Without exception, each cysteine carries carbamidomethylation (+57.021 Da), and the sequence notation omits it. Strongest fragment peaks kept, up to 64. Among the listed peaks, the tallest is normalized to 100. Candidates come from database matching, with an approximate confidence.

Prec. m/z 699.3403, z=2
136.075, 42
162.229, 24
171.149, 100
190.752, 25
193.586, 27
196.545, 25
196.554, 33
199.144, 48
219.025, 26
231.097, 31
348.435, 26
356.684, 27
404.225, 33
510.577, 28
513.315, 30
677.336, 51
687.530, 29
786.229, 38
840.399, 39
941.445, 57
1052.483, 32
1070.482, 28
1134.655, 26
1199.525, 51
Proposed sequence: VVEETYCITQR
Probability correct: 0.99
PTMs: only the fixed ones
Formula: C59H96N16O21S
Monoisotopic mass: 1396.6657 Da
Precursor mass error: +0.3 ppm
Matched intensity: 59%
Bonds covered: 6 of 10
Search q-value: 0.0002
From protein: Papilin b, proteoglycan-like sulfated glycoprotein (paplnb, A0A671WLB3)
Residues: 223-233
Taxon: Sparus aurata
Neutral mass: 1396.666 Da
Ion assignments: imm(Y) at 136.08, a(2) at 171.15, b(2) at 199.14, int. ET at 231.10, y(3) at 404.23, y(5) at 677.34, y(6) at 840.40, y(7) at 941.45, y(8)-H2O at 1052.48, y(8) at 1070.48, y(9) at 1199.53

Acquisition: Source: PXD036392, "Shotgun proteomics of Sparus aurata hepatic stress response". The sample material stems from Sparus aurata. Sample conditions: material: liver; trial: net handling; time: 45 days. Digestion: trypsin. The instrument in this experiment was Q Exactive.